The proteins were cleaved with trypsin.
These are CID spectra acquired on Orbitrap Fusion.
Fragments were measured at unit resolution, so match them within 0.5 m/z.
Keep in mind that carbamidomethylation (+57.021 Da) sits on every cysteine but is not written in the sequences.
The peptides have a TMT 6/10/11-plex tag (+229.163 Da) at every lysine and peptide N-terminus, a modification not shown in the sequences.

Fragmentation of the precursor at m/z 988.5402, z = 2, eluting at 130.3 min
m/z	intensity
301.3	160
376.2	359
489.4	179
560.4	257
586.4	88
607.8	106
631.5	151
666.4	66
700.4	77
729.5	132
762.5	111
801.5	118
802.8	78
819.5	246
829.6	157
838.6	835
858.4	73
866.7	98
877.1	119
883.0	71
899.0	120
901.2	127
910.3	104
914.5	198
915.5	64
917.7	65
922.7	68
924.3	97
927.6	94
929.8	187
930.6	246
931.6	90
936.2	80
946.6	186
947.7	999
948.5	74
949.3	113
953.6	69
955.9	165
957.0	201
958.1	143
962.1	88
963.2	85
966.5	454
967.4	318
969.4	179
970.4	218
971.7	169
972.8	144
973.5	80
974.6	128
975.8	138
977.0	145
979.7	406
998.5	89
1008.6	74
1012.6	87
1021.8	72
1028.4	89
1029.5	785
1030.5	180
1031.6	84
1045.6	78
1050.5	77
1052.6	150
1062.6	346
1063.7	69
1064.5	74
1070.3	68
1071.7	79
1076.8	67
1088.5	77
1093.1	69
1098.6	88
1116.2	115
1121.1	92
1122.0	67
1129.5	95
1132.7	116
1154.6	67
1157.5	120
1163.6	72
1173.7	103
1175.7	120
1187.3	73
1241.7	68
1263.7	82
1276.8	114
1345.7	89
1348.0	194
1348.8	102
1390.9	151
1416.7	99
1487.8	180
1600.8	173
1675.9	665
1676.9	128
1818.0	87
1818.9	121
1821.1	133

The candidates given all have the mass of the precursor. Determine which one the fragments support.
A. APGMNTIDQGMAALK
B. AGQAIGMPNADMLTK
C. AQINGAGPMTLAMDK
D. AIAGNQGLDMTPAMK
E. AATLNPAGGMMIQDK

The answer is A.

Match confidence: 99%
Fragment matches: 301.3 b1 | 376.2 y1 | 489.4 y2 | 560.4 y3 | 586.4 b4 | 631.5 y4 | 700.4 b5 | 762.5 y5 | 801.5 b6 or y6-H2O | 819.5 y6 | 838.6 y14^2+ | 914.5 b7 | 915.5 b7 isotope | 947.7 y7 | 948.5 y7 isotope | 979.7 prec-H2O^2+ | 1012.6 b8-NH3 | 1029.5 b8 | 1030.5 b8 isotope | 1045.6 y8-NH3 | 1062.6 y8 | 1063.7 y8 isotope | 1157.5 b9 | 1175.7 y9 | 1276.8 y10 | 1345.7 b11 | 1390.9 y11 | 1416.7 b12 | 1487.8 b13 | 1600.8 b14 | 1675.9 y14 | 1676.9 y14 isotope